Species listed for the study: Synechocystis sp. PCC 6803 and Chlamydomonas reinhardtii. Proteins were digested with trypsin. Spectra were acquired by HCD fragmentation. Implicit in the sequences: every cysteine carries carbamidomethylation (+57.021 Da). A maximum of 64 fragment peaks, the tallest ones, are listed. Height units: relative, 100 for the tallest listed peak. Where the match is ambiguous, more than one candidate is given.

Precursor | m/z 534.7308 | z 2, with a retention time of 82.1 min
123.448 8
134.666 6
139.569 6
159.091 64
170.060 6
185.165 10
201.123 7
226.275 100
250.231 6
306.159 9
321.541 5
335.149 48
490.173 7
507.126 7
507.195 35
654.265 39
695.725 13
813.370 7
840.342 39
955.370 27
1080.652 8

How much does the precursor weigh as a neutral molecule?
1067.447 Da [(m/z − 1.00728) × 2].

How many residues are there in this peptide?
Length: 8 residues.

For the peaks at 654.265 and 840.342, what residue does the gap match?
The match is tryptophan (W): gap 186.077, residue mass 186.079.

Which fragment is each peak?
imm W: 159.091
a2: 201.123
y2: 335.149
y4-NH3: 490.173
y4: 507.195
y5: 654.265
y6: 840.342
y7: 955.370

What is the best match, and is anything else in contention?
LDWFGDCR
Match confidence: confident
Close rivals: none close

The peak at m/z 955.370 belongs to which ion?
m/z: 955.370 | Ion: y7 | Description: the last 7 residues (DWFGDCR), charge 1+

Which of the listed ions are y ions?
y2, y4, y5, y6 and y7.